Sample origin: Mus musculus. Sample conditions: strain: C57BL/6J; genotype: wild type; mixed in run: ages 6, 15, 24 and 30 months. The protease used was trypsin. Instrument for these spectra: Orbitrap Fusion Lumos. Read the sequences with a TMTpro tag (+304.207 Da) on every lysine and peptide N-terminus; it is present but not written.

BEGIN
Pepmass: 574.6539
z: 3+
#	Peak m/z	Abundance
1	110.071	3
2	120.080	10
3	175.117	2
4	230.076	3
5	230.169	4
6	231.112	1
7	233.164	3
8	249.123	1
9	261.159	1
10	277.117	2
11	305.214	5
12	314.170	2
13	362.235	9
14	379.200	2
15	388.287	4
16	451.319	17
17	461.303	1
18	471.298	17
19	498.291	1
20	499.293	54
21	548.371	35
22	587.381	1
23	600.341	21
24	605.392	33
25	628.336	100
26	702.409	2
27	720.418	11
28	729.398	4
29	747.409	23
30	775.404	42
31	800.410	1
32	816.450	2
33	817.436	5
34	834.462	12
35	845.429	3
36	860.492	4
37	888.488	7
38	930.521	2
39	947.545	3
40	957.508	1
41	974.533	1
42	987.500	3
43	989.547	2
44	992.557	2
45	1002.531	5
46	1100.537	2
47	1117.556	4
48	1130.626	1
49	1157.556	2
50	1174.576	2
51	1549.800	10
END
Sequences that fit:
#1 GHEFLNDGPK 99%
Molecular formula: C65[13C]14H122N16[15N]4O22
Monoisotopic mass: 1720.9394 Da
Precursor error: +0.3 ppm
Intensity explained: 91%
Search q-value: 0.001
Observed mass: 1720.940 Da
Termini: one end was not made by the enzyme
Stretches of unproven order: none
What each peak is:
110.071 imm H
120.080 imm F
230.076 internal ND
233.164 internal FL-CO
249.123 internal EF-CO
261.159 internal FL
277.117 internal EF
305.214 intact tag
362.235 b(1)
379.200 b(4)-H2O^2+
451.319 y(1)
471.298 a(2)
499.293 b(2)
548.371 y(2)
587.381 y(3)-H2O
600.341 a(3)
605.392 y(3)
628.336 b(3)
702.409 y(4)-H2O
720.418 y(4)
747.409 a(4)
775.404 b(4)
816.450 y(5)-H2O
817.436 y(5)-NH3
834.462 y(5)
860.492 a(5)
888.488 b(5)
930.521 y(6)-NH3
947.545 y(6)
974.533 a(6)
1002.531 b(6)
1100.537 b(7)-NH3
1117.556 b(7)
1157.556 b(8)-NH3
1174.576 b(8)